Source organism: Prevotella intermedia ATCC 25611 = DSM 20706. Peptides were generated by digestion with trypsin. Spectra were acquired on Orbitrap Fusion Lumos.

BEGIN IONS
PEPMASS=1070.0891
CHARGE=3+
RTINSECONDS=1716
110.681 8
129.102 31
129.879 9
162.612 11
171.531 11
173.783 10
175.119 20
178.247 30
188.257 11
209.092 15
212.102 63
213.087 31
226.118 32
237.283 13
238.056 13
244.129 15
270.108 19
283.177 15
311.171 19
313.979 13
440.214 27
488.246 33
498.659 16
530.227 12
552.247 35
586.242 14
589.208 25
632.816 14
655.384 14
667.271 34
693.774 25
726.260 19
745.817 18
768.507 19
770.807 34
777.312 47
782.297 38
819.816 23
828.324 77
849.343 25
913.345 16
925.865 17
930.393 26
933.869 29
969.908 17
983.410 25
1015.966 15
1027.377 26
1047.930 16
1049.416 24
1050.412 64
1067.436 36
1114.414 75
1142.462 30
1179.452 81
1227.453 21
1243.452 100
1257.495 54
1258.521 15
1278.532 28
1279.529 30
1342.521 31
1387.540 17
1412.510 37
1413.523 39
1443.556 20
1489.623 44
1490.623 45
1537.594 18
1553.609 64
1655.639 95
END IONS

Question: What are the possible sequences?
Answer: {"DKDDDNARPDDEGPDPNVESNMDDTM(+15.99)ER": "99%"}

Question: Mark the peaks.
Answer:
- 175.12: y1+
- 212.10: internal PN
- 213.09: internal PD
- 226.12: b2-H2O+
- 244.13: b2+
- 270.11: internal GPD
- 311.17: internal PNV
- 440.21: internal PNVE
- 488.25: y4-CH4SO+
- 552.25: y4+
- 589.21: b5+
- 667.27: y5+
- 693.77: b12++
- 770.81: b14++
- 777.31: y13++
- 782.30: y6+
- 819.82: b15-NH3++
- 828.32: b15++
- 849.34: y7-CH4SO+
- 913.35: y7+
- 930.39: b8+
- 933.87: b17++
- 983.41: b18++
- 1027.38: y8+
- 1047.93: b19++
- 1050.41: y9-CH4SO+
- 1114.41: y9+
- 1142.46: b10+
- 1179.45: y10-CH4SO+
- 1243.45: y10+
- 1257.50: b11+
- 1278.53: y11-CH4SO+
- 1279.53: y11-CH4SO+ M+1
- 1342.52: y11+
- 1443.56: b13+
- 1489.62: y13-CH4SO+
- 1490.62: y13-CH4SO+ M+1
- 1553.61: y13+
- 1655.64: b15+

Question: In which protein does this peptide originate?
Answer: Kinase (CTM50_11240, A0A2D3NFS9), residues 773 to 800; the same sequence is also encoded elsewhere (other genes: 12).